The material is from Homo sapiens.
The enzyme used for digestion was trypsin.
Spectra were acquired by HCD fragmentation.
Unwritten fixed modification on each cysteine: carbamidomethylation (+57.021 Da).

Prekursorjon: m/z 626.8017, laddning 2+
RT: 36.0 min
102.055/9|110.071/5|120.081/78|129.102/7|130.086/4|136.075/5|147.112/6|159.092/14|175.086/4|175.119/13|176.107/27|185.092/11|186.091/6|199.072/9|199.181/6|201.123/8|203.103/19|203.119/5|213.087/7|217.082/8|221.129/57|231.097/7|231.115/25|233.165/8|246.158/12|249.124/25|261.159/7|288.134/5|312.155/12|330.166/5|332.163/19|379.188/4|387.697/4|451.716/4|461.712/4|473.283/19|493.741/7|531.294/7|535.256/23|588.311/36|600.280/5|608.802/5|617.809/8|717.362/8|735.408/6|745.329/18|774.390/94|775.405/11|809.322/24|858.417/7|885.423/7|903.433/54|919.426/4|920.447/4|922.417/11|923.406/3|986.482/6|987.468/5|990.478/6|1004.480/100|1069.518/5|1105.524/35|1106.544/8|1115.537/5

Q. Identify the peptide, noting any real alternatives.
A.
1. FTTEWDNLAR, confident

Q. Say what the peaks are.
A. {"175.119": "y1", "246.158": "y2", "473.283": "y4", "588.311": "y5", "774.390": "y6", "387.697": "y6 2+", "903.433": "y7", "1004.480": "y8", "1105.524": "y9", "249.124": "b2", "379.188": "y6-NH3 2+", "885.423": "y7-H2O", "493.741": "y8-H2O 2+", "231.115": "b2-H2O", "332.163": "b3-H2O", "221.129": "a2", "185.092": "internal-TT-H2O", "203.103": "internal-TT", "213.087": "internal-TE-H2O", "231.097": "internal-TE", "102.055": "imm E", "120.081": "imm F", "159.092": "imm W"}

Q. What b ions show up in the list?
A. b2.

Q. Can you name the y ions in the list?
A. y1, y2, y4, y5, y6, y7, y8 and y9.

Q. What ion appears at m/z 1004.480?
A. m/z 1004.480 = y8; the last 8 residues (TEWDNLAR), charge 1+.